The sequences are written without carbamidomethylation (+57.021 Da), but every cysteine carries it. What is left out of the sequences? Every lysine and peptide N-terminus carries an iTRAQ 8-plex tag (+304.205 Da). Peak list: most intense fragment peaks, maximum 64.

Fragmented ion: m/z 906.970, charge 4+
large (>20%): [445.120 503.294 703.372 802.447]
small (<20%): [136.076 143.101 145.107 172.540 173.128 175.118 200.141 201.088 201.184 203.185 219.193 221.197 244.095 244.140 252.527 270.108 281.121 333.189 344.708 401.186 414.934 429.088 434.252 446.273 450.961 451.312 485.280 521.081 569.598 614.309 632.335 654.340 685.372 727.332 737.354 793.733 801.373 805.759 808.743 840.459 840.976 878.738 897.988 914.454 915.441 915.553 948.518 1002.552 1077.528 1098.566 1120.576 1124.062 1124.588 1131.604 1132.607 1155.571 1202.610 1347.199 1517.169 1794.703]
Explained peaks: y1 (175.118) | y3 (333.189) | y4 (446.273) | y5 (503.294) | y6 (632.335) | y7 (703.372) | y8 (802.447) | y9 (915.553) | y10 (1002.552) | y11 (1131.604) | y12 (1202.610) | b1 (434.252) | b3 (654.340) | b4 (801.373) | b5 (914.454) | b6 (1077.528) | b9++ (840.459) | b10++ (897.988) | b11++ (948.518) | b14++ (1098.566) | b15++ (1155.571) | y2-H2O (244.140) | y5-H2O (485.280) | y6-H2O (614.309) | y7-H2O (685.372) | b19-NH3++ (1347.199) | AE internal (201.088) | EN internal (244.095) | immonium Y (136.076) | y11 13C (1132.607)
Possible peptides: {"EYGM[Oxidation]IYLGKDTNGENIAESLVAEGLASR": "99%"}
Mods: oxidation on M4; Molecular formula: C143[13C]14H254N40[15N]2O53S; Monoisotopic mass: 3623.8603 Da; Explained intensity: 51%; Backbone bonds with an ion: 21 of 27; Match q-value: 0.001; From protein: Staphylococcal nuclease domain-containing protein 1 (Snd1, Q66X93); Position in protein: 107-134; Order not fixed by the main ion series: Y2-G3, L7-K9, N12-E14, A26-S27

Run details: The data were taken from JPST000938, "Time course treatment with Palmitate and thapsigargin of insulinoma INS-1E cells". The sample derives from Rattus rattus. Sample details: material: INS-1E insulinoma cells; strain: INS-1E. The proteins underwent trypsin digestion. The spectra come from LTQ Orbitrap Velos, and fragmentation was by HCD.